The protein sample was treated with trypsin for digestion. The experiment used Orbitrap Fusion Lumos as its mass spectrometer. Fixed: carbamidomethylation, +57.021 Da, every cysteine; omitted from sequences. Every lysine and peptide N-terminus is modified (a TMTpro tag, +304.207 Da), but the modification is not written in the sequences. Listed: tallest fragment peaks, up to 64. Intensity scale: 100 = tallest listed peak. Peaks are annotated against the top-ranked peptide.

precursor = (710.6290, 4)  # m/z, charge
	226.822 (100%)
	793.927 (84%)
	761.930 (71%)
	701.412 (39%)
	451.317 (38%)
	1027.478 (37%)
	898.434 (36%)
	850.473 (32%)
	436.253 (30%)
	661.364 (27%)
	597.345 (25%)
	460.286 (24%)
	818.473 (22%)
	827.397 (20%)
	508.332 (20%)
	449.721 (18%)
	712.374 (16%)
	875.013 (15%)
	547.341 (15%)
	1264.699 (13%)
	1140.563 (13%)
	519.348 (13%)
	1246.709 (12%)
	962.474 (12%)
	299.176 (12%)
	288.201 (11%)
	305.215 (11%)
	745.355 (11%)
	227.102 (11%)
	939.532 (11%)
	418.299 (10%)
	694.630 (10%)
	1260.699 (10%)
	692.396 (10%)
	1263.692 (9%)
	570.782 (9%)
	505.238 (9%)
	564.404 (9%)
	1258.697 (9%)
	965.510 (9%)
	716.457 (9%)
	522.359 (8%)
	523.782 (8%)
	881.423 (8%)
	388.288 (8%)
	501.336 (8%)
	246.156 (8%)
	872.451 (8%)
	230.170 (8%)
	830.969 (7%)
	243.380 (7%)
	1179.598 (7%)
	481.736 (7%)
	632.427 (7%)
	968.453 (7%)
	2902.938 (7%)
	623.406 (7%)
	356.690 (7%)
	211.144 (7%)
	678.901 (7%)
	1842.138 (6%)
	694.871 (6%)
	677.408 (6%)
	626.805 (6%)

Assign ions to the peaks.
{"246.156": "y2", "460.286": "y4", "597.345": "y5", "299.176": "y5^2", "712.374": "y6", "356.690": "y6^2", "827.397": "y7", "898.434": "y8", "449.721": "y8^2", "1027.478": "y9", "1140.563": "y10", "570.782": "y10^2", "418.299": "b1", "519.348": "b2", "632.427": "b3", "508.332": "b6^2", "678.901": "b9^2", "793.927": "b11^2", "850.473": "b12^2", "505.238": "y9-H2O^2", "501.336": "b2-H2O", "694.630": "prec-CH4SO^4", "305.215": "tag ion"}

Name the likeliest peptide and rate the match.
#1 LTIQVRPPM(ox)DDLLEADDHTIAR (prob. 0.99)

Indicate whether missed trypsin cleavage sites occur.
Missed sites: 0.

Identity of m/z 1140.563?
m/z 1140.563 corresponds to y10, i.e. the last 10 residues (LEADDHTIAR), charge 1+.

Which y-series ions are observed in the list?
y2, y4, y5, y6, y7, y8, y9 and y10.